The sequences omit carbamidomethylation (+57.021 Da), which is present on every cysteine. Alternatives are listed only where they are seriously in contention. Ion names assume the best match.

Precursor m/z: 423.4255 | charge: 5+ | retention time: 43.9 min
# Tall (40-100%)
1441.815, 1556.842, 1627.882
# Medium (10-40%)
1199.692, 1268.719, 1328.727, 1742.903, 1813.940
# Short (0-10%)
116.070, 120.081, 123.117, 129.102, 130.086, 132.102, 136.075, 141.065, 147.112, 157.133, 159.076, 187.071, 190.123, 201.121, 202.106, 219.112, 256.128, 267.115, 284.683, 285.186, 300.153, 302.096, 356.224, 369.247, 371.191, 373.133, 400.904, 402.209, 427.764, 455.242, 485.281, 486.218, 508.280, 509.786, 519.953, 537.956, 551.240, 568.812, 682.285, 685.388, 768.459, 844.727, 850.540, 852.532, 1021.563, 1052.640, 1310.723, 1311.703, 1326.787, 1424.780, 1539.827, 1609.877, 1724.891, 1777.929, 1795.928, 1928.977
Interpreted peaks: 1199.69: y_9, 1328.73: y_10, 1441.82: y_11, 1556.84: y_12, 1627.88: y_13, 1742.90: y_14, 1813.94: y_15, 1928.98: y_16, 300.15: b_3, 371.19: b_4, 486.22: b_5, 1052.64: y_8-H2O, 1310.72: y_10-H2O, 1311.70: y_10-NH3, 1424.78: y_11-NH3, 1539.83: y_12-NH3, 1609.88: y_13-H2O, 1724.89: y_14-H2O, 1795.93: y_15-H2O, 157.13: a_2, 159.08: int. AD-CO, 187.07: int. AD, 302.10: int. DAD, 373.13: int. ADAD
Match: LADADADLEERLKNLRRD
Reliability: probable, 90%
Molecular formula: C87H149N29O32; Precursor mass error: -0.6 ppm; Backbone bonds with an ion: 8 of 17; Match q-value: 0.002; From protein: Charged multivesicular body protein 2a (Chmp2a, Q9DB34); Residues: 205-222; Species: Mus musculus; Observed mass: 2112.091 Da; Order not fixed by the main ion series: L1-A2, E10-D18

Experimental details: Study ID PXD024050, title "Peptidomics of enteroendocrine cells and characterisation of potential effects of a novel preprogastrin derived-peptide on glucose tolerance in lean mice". The sample analysed here came from Mus musculus. The peptides were analyzed without enzymatic digestion. The instrument in this experiment was Q Exactive.